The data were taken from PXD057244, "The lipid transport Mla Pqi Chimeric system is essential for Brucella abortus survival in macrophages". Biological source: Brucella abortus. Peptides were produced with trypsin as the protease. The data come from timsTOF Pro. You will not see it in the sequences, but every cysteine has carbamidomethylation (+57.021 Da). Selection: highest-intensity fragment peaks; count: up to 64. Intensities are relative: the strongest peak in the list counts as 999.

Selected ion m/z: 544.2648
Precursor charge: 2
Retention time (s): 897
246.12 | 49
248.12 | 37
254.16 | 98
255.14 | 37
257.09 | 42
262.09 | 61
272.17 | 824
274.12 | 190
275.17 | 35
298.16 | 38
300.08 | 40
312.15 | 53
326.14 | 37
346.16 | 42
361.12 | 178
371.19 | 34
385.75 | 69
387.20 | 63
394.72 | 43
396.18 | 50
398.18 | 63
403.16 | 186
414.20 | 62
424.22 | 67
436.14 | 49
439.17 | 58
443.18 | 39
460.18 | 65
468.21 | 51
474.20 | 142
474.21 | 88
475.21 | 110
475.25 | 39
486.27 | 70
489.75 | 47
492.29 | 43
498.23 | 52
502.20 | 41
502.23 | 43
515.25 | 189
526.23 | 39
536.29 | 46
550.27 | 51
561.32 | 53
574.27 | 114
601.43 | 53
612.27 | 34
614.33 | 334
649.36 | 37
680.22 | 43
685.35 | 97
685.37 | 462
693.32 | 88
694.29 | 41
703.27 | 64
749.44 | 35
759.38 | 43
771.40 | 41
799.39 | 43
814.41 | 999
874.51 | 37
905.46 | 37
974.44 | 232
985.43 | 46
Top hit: LCEAVQDPR (confidence 0.99)
Theoretical neutral mass: 1086.5128 Da; Mass error: +2.1 ppm; Share of listed intensity explained: 62%; Cleavages seen: 7 of 8; Precursor neutral mass: 1086.515 Da
Peak identities: 246.12 = a2, 254.16 = y2-H2O, 255.14 = y2-NH3, 272.17 = y2, 274.12 = b2, 361.12 = internal CEA, 387.20 = y3, 403.16 = b3, 414.20 = internal AVQD, 474.20 = b4, 498.23 = y4-NH3, 515.25 = y4, 614.33 = y5, 685.37 = y6, 814.41 = y7, 974.44 = y8